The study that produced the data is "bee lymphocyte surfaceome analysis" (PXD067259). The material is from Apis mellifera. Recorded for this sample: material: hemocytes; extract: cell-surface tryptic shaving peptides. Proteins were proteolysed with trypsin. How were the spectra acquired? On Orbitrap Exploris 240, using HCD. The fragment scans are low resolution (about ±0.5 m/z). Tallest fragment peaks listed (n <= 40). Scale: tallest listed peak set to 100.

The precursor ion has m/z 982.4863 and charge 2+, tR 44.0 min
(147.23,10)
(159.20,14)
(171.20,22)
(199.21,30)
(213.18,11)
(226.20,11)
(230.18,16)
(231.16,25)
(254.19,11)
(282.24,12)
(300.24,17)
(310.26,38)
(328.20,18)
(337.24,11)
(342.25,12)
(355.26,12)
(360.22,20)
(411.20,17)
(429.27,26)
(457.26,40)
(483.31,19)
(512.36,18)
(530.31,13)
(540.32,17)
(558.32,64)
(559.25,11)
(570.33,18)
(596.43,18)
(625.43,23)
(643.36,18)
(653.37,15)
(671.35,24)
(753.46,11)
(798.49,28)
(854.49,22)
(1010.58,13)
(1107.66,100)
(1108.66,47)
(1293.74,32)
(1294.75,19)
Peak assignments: 147.23 y1 | 310.26 y2 | 512.36 y4 | 625.43 y5 | 753.46 y6 | 854.49 y7 | 1010.58 y9 | 1107.66 y10 | 1293.74 y11 | 199.21 b2 | 300.24 b3 | 429.27 b4 | 558.32 b5 | 671.35 b6 | 282.24 b3-H2O | 411.20 b4-H2O | 540.32 b5-H2O | 653.37 b6-H2O | 171.20 a2 | 530.31 a5 | 643.36 a6 | 159.20 W immonium | 559.25 b5 13C | 1108.66 y10 13C | 1294.75 y11 13C
Sequence: TPTEEIWPGVTQLSDYK (prob. 99%)
Elemental formula: C89H134N20O30
Theoretical neutral mass: 1962.9575 Da
Explained intensity: 70%
Bonds covered: 13 of 16
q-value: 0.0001
Source protein: Cyclin-dependent kinase 1 (409590, A0A7M7G936)
Precursor neutral mass: 1962.958 Da
Order not shown by the fragments: T1-P2, G9-V10, S14-D15